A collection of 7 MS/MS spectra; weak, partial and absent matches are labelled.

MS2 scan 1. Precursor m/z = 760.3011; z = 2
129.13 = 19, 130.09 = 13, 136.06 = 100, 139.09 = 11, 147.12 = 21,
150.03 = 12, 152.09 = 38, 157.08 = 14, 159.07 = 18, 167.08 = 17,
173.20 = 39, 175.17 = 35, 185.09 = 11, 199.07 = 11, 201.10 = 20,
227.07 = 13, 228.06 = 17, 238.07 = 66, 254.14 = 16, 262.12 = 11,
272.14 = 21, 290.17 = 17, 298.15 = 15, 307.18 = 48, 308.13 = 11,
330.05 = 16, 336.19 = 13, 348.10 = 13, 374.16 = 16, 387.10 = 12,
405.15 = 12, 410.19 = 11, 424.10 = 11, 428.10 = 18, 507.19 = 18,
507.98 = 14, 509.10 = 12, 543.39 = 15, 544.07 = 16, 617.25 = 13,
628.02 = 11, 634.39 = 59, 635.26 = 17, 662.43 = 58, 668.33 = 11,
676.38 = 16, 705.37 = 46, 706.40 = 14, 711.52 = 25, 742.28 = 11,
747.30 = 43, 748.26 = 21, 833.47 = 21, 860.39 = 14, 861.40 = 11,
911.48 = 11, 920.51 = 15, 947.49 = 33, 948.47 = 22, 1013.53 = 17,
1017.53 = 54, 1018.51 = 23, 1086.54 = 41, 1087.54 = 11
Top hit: S(ph)PAS(ph)PSQAPYAQR (prob. 99%)
Stretches of unproven order: S1-A3, P9-Y10, A11-Q12
Identified fragments: 136.06 imm. Y | 157.08 y1-18 | 167.08 b2-98 | 175.17 y1 | 238.07 b3-98 | 336.19 b3 | 374.16 y3 | 405.15 b4-98 | 634.39 y5 | 635.26 y5 M+1 | 705.37 y6 | 706.40 y6 M+1 | 711.52 parent-98^2 | 833.47 y7 | 920.51 y8 | 1017.53 y9 | 1018.51 y9 M+1 | 1086.54 y10-98 | 1087.54 y10-98 M+1

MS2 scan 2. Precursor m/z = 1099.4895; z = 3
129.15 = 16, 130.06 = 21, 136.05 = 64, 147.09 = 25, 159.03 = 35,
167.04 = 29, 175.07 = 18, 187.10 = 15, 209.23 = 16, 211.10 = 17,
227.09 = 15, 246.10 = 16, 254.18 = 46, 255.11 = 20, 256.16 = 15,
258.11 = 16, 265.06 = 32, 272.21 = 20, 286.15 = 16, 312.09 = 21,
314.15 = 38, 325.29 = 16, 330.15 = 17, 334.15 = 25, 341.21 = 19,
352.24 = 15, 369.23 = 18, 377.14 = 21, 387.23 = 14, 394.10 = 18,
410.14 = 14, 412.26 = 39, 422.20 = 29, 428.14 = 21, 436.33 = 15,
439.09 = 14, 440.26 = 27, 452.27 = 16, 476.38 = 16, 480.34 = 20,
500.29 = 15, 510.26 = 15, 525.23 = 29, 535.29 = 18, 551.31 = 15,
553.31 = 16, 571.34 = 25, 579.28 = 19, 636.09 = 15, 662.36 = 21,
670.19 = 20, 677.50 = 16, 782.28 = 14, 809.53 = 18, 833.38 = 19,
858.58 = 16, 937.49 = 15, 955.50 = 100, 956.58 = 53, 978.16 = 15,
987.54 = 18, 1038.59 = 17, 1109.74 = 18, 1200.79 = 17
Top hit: S(ph)PSWISASMTEPLEHAEGVAT(ph)PPVGEVTEK (prob. 30%) or SPSWISAS(ph)MTEPLEHAEGVAT(ph)PPVGEVTEK (prob. 25%) or SPSWISASMT(ph)EPLEHAEGVAT(ph)PPVGEVTEK (prob. 20%) or SPSWIS(ph)ASMTEPLEHAEGVAT(ph)PPVGEVTEK (prob. 15%)
Same sequence; the site is what is uncertain.
Identified fragments (first sequence): 129.15 y1-18 | 130.06 y1-17 | 147.09 y1 | 159.03 imm. W | 167.04 b2-98 | 254.18 b3-98 | 258.11 y2-18 | 265.06 b2 | 334.15 b3-18 | 352.24 b3 | 377.14 y3 | 440.26 b4-98 | 476.38 y4 | 553.31 b5-98 | 662.36 y6 | 782.28 y15^2 | 858.58 y8 or b15-18^2 | 937.49 y9-18 | 955.50 y9 | 956.58 y9 M+1 | 1038.59 y10-98

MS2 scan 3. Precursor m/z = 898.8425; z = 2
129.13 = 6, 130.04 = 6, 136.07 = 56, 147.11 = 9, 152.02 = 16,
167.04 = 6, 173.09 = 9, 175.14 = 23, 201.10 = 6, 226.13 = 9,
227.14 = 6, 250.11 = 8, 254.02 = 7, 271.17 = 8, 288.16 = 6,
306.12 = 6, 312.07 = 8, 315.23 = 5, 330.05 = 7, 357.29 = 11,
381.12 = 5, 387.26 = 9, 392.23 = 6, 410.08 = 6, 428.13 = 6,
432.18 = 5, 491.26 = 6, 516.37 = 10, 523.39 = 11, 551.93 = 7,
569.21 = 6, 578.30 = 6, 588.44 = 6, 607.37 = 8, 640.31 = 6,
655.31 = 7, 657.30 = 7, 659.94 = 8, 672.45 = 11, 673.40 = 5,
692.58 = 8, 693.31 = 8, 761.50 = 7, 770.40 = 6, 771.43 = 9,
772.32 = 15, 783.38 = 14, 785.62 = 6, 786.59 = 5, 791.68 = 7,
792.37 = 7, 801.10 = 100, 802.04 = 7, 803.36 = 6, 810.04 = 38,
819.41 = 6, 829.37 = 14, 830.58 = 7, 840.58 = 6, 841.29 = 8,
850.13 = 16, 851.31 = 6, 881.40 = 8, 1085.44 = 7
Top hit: no confident match

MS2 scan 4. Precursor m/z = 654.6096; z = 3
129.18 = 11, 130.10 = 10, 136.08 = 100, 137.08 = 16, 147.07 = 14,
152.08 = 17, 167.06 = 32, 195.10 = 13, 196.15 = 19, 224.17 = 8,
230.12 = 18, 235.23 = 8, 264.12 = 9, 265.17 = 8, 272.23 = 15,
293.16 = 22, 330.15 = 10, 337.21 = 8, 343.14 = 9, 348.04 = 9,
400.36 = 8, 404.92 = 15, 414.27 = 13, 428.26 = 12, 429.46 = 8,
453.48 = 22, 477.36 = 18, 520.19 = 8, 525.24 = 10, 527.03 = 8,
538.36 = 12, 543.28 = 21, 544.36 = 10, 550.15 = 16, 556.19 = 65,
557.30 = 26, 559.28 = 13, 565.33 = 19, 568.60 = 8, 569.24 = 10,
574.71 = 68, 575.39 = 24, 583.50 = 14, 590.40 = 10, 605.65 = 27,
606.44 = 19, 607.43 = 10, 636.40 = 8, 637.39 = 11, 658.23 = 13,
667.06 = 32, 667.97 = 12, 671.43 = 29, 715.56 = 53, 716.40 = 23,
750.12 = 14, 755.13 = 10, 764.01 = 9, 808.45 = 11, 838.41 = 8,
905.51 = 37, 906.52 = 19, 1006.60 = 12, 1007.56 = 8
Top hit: TS(ph)PS(ph)PPTQTPHQEAAPR (prob. 60%) or T(ph)S(ph)PSPPTQTPHQEAAPR (prob. 25%) or T(ph)SPS(ph)PPTQTPHQEAAPR (prob. 10%)
Same sequence; the site is what is uncertain.
Identified fragments (first sequence): 272.23 y2 | 343.14 y3 | 348.04 b3-18 | 404.92 y7^2 | 414.27 y4 | 453.48 y8^2 | 525.24 y5-18 | 527.03 y14-18^3 | 543.28 y5 | 637.39 b11-18^2 | 667.06 y12^2 | 671.43 y6 | 715.56 y13^2 | 750.12 y14-98^2 | 808.45 y7 | 838.41 y15-18^2 | 905.51 y8 | 906.52 y8 M+1 | 1006.60 y9 | 1007.56 y9 M+1

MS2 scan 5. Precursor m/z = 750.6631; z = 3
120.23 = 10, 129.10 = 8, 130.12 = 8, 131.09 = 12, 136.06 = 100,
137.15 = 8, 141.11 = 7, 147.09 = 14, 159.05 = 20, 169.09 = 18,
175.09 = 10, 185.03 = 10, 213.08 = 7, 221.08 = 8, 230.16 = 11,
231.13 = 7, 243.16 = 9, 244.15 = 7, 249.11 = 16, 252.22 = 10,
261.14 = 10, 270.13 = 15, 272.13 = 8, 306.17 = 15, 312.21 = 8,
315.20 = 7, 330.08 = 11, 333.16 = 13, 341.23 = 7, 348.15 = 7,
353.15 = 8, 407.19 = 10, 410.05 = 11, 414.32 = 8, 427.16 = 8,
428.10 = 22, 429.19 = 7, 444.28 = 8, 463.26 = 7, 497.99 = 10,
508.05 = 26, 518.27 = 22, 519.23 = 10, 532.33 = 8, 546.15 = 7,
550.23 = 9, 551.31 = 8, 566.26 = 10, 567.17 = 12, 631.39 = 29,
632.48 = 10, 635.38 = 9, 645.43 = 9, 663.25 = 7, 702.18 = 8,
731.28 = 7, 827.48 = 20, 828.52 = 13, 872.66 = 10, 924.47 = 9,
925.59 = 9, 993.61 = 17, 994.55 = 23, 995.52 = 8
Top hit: none found

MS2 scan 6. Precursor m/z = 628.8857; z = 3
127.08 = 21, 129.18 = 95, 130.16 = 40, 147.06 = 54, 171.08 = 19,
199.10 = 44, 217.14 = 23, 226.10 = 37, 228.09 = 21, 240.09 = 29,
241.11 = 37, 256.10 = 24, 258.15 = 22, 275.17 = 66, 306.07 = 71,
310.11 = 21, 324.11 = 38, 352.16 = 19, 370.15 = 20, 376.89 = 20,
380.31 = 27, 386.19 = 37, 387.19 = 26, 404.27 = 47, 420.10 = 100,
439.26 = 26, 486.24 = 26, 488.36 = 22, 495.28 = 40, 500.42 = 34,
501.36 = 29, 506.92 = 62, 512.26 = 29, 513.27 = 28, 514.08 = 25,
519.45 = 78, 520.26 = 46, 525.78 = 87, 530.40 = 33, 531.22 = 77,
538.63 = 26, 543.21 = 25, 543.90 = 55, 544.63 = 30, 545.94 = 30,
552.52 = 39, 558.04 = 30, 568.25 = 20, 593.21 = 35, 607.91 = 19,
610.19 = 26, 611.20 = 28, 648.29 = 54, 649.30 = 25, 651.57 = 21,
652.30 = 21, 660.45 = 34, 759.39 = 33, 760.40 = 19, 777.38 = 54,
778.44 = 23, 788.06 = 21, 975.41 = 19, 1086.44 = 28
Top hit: GGGS(ph)ESEQS(ph)EEEDEKK (prob. 90%) or GGGSES(ph)EQS(ph)EEEDEKK (prob. 5%)
Same sequence; the site is what is uncertain.
Stretches of unproven order: G1-E10
Identified fragments (first sequence): 147.06 y1 | 241.11 b4-98 | 258.15 y2-17 | 275.17 y2 | 370.15 b5-98 | 404.27 y3 | 488.36 y8-98^2 | 519.45 y4 | 610.19 b11-18^2 or y15^3 | 648.29 y5 | 649.30 y5 M+1 | 660.45 y11-98^2 | 777.38 y6 | 778.44 y6 M+1 | 975.41 y8-98

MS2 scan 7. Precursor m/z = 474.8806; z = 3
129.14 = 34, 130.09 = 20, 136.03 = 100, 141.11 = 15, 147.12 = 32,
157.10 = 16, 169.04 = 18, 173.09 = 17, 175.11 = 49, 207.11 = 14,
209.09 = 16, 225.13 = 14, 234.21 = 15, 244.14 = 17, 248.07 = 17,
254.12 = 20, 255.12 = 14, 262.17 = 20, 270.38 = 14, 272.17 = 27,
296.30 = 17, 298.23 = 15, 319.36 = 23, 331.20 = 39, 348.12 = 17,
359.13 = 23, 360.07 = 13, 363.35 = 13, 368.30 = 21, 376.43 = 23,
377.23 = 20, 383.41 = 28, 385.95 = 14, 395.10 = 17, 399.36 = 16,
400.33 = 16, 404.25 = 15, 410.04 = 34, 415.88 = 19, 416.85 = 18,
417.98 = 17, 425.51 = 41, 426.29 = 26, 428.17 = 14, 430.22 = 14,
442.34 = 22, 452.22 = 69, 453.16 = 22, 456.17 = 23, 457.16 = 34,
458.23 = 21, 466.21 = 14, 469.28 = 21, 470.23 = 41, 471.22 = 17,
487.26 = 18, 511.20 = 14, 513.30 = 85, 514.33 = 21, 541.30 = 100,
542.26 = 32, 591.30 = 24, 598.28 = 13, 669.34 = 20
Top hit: RPESAPAES(ph)SPSK (prob. 65%) or RPESAPAESS(ph)PSK (prob. 30%)
Same sequence; the site is what is uncertain.
Identified fragments (first sequence): 129.14 a1 or y1-18 | 147.12 y1 | 234.21 y2 | 254.12 b2 | 331.20 y3 | 452.22 b4-18 | 453.16 b4-18 M+1 | 470.23 b4 | 471.22 b4 M+1 | 487.26 y5-98 | 541.30 b5 | 542.26 b5 M+1

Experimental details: Organism of origin: Mus musculus. Instrument for these spectra: Orbitrap Fusion Lumos. Fragments were measured at unit resolution, so match them within 0.5 m/z.